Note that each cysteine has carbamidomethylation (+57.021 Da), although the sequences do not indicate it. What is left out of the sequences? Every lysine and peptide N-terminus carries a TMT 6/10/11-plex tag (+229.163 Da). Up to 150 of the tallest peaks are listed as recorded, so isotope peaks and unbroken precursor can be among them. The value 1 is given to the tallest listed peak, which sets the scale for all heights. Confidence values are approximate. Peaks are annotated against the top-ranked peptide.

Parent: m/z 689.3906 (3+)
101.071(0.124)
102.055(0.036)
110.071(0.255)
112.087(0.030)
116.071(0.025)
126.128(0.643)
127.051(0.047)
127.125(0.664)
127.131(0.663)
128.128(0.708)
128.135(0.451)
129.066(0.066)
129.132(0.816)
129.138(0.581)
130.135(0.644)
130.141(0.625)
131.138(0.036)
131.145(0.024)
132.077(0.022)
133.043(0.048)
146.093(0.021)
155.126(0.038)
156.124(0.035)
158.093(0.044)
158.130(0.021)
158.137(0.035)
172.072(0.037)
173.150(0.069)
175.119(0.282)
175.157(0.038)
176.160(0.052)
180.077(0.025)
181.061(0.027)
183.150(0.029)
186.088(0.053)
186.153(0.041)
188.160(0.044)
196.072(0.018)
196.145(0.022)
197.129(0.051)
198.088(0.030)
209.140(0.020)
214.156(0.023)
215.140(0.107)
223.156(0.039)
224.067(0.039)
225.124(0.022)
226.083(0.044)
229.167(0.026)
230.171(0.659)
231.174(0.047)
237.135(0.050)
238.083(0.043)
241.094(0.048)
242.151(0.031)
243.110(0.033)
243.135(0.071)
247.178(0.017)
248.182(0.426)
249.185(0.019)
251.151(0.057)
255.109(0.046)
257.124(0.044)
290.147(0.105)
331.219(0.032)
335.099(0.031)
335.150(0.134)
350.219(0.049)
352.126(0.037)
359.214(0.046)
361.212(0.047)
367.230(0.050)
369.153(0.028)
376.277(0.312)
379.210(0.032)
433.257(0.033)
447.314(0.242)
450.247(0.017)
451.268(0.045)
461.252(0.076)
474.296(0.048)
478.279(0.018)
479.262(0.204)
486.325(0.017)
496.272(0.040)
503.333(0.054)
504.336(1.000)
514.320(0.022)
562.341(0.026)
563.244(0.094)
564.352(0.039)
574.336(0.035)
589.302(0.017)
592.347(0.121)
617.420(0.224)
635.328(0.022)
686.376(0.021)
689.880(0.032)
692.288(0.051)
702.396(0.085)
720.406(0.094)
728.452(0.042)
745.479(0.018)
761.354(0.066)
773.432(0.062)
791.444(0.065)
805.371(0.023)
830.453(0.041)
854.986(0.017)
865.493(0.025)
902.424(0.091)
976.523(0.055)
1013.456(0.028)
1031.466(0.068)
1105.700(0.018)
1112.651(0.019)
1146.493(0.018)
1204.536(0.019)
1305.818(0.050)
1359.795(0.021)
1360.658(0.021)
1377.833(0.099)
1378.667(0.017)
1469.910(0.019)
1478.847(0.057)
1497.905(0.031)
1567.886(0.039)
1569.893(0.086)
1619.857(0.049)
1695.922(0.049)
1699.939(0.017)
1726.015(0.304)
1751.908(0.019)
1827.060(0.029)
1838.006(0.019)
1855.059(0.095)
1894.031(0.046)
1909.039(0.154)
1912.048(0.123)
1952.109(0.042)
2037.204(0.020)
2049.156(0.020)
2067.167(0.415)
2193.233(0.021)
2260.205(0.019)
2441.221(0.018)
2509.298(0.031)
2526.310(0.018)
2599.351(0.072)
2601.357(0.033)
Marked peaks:
| m/z | ion |
|---|---|
| 376.277 | y1 |
| 447.314 | y2 |
| 562.341 | y3 |
| 1105.700 | y6 |
| 1305.818 | y8 |
| 359.214 | b1 |
| 589.302 | b3 |
| 761.354 | b5 |
| 1619.857 | b11 |
| 331.219 | a1 |
| 102.055 | E immonium |
| 230.171 | intact tag |
| 126.128 | reporter ion |
| 127.125 | reporter ion |
| 127.131 | reporter ion |
| 128.128 | reporter ion |
| 128.135 | reporter ion |
| 129.132 | reporter ion |
| 129.138 | reporter ion |
| 130.135 | reporter ion |
| 130.141 | reporter ion |
| 131.138 | reporter ion |
| 131.145 | reporter ion |
| 231.174 | intact tag 13C |
Best hit: ETEGDVTSVKDAK (90%)
PTMs: only the fixed ones; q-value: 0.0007; Protein: T-complex protein 1 subunit theta (CCT8, P50990); Position in protein: 226-238; Protein's organism: Homo sapiens; Order not shown by the fragments: T2-E3, G4-D5, V6-T7, S8-K10

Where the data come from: Sample from Homo sapiens. The digest was prepared with trypsin. Instrument for these spectra: Q Exactive HF-X. Peaks come from MaxQuant's processed lists, in which most multiply charged fragments are given as 1+.